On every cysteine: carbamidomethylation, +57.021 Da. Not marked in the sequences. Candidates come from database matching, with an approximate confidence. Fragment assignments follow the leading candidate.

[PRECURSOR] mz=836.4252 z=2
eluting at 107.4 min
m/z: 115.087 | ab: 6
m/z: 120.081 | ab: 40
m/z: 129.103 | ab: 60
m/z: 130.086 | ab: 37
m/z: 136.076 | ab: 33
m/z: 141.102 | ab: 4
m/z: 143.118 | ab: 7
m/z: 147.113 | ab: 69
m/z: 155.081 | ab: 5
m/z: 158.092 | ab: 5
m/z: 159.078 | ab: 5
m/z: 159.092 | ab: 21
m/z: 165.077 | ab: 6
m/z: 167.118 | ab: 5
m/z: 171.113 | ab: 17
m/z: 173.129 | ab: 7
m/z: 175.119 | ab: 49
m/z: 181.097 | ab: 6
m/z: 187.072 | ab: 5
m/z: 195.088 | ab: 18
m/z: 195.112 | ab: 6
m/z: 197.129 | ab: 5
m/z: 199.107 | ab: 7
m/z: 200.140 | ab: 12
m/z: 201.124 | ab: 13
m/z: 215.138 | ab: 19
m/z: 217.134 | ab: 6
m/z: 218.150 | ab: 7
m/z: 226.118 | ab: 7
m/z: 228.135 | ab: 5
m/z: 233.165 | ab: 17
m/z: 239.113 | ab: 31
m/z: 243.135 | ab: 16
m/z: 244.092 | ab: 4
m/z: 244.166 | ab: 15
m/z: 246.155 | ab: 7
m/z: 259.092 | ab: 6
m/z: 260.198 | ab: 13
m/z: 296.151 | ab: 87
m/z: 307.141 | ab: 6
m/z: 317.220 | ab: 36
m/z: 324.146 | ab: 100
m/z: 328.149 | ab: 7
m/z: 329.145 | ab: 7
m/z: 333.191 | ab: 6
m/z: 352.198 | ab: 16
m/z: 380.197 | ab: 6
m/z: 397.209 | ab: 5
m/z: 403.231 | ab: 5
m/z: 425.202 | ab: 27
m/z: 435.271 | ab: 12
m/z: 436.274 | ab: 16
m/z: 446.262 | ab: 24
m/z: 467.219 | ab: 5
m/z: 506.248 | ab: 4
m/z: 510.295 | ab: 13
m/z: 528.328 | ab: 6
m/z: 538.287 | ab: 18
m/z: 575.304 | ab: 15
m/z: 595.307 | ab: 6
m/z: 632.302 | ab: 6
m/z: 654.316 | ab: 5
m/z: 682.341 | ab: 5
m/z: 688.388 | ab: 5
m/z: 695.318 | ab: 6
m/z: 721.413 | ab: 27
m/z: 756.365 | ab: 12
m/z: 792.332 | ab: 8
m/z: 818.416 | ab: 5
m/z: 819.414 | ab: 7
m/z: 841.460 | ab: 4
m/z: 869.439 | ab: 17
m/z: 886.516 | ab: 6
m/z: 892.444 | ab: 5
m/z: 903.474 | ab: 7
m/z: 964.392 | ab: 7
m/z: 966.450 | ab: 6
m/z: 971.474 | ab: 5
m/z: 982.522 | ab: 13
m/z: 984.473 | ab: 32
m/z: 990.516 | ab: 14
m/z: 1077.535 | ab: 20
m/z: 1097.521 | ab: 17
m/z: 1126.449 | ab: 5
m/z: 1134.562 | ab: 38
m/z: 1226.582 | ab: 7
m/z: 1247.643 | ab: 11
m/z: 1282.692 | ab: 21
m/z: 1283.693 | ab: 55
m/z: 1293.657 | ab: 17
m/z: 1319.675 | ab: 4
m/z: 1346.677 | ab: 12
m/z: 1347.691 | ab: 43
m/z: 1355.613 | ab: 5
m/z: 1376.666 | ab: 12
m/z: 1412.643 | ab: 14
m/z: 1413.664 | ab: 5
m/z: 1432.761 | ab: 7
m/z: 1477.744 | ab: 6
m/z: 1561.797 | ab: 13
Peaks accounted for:
| m/z | ion |
|---|---|
| 147.113 | y1 +K |
| 260.198 | y2 +I |
| 317.220 | y3 +G |
| 446.262 | y4 +E |
| 575.304 | y5 +E |
| 688.388 | y6 +L |
| 903.474 | y9 +GSA |
| 990.516 | y10 +S |
| 1077.535 | y11 +S |
| 1134.562 | y12 +G |
| 1247.643 | y13 +L |
| 1376.666 | y14 +E |
| 1477.744 | y15 +T |
| 195.112 | b2 +PP |
| 425.202 | b4 +TE |
| 538.287 | b5 +L |
| 595.307 | b6 +G |
| 682.341 | b7 +S |
| 984.473 | b11 |
| 1226.582 | b13 +LE |
| 1355.613 | b14 +E |
| 1412.643 | b15 +G |
| 129.103 | y1-H2O |
| 130.086 | y1-NH3 |
| 966.450 | b11-H2O |
| 167.118 | a2 |
| 397.209 | a4 |
| 510.295 | a5 |
| 328.149 | internal PTE |
Rank 1: PPTELGSSGSALEEGIK
ID confidence: 99%
Other contenders: none in contention
PTMs: none
Molecular formula: C71H118N18O28
Mass error: -0.3 ppm
Intensity explained: 34%
Bond coverage: 13 of 16
Taxon: Homo sapiens
Order not fixed by the main ion series: G9-A11

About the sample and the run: The sample material stems from Homo sapiens. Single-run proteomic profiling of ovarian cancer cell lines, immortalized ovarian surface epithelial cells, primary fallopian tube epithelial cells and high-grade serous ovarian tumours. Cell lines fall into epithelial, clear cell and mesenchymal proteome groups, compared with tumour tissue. Recorded for this sample: material: cell line; strain: HEYA8. Note that fragmentation was by HCD.